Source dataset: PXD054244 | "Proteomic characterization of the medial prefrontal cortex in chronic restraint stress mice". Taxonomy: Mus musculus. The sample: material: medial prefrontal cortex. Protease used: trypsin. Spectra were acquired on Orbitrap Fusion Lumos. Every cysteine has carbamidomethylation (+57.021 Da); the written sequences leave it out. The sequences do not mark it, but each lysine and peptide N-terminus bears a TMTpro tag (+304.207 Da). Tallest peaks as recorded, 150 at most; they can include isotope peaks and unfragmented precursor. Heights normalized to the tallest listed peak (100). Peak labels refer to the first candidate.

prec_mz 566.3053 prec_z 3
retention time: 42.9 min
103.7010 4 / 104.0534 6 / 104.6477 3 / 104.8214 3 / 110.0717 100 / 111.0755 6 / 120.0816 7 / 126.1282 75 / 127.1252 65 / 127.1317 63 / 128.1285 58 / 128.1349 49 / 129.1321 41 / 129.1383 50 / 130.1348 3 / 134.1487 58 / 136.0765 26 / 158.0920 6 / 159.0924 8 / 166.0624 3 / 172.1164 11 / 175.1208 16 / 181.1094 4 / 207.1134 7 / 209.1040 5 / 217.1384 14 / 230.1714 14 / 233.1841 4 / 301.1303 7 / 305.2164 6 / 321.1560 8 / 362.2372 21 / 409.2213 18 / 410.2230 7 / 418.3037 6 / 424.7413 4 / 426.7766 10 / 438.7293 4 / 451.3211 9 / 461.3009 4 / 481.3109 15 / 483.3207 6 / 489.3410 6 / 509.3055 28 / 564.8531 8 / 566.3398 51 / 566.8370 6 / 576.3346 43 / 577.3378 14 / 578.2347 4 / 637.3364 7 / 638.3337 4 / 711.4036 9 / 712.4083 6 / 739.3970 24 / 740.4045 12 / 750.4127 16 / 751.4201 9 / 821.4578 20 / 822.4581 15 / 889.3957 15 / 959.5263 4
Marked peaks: 110.0717 = Imm-H, 126.1282 = reporter, 127.1252 = reporter, 127.1317 = reporter, 128.1285 = reporter, 134.1487 = reporter, 129.1383 = reporter, 128.1349 = reporter, 576.3346 = b3, 129.1321 = reporter, 136.0765 = Imm-Y, 739.3970 = b4, 362.2372 = b1, 821.4578 = y7, 409.2213 = y3, 750.4127 = y6, 175.1208 = y1, 822.4581 = y7 isotope, 577.3378 = b3 isotope, 740.4045 = b4 isotope, 711.4036 = a4, 751.4201 = y6 isotope, 321.1560 = y2-NH3, 301.1303 = int(YH), 637.3364 = y5, 410.2230 = y3 isotope, 111.0755 = Imm-H isotope, 712.4083 = a4 isotope, 158.0920 = y1-NH3, 305.2164 = whole tag, 209.1040 = int(HA), 461.3009 = b2, 438.7293 = b5++, 181.1094 = int(HA-CO), 638.3337 = y5 isotope, 130.1348 = reporter
Rank 1: GVDYHALLDAYR (confidence 99%)
Monoisotopic mass: 1695.8905 Da | Precursor mass error: +2.1 ppm | Backbone bonds with an ion: 9 of 11 | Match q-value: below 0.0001 | Organism: Mus musculus | Neutral mass: 1695.894 Da